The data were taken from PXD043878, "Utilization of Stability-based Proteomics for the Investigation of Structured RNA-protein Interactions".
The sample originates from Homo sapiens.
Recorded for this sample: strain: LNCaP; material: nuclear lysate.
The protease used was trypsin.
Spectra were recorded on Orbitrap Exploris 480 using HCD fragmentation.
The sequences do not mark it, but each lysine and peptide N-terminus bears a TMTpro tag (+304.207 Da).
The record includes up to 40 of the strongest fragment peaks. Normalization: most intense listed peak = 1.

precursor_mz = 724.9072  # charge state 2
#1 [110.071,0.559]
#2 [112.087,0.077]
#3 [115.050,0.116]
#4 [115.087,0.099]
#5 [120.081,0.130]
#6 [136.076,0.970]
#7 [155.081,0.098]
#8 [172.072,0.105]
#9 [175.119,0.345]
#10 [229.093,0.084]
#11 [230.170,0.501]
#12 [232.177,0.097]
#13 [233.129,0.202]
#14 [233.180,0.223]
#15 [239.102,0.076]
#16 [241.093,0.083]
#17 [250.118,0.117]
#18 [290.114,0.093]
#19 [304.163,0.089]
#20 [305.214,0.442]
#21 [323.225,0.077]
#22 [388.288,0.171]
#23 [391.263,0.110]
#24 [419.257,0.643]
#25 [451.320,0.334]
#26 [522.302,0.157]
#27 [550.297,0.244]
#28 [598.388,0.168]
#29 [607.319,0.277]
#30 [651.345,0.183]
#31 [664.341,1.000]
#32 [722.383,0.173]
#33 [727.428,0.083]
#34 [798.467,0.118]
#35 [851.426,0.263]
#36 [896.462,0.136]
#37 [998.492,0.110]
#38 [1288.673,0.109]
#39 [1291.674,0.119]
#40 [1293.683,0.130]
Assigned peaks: 120.081 -> immonium F, 305.214 -> cleaved tag, 391.263 -> a1, 419.257 -> b1, 451.320 -> y1, 522.302 -> a2, 550.297 -> b2, 598.388 -> y2, 651.345 -> b3, 722.383 -> b4, 727.428 -> y3, 798.467 -> y4, 851.426 -> b5, 998.492 -> b6
Peptide call: NMTAEFK (confidence 0.99)
Mods: only the fixed ones | Molecular formula: C52[13C]14H107N11[15N]4O18S | Cleavages seen: 6 of 6 | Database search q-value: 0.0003 | Species: Homo sapiens | Observed mass: 1447.800 Da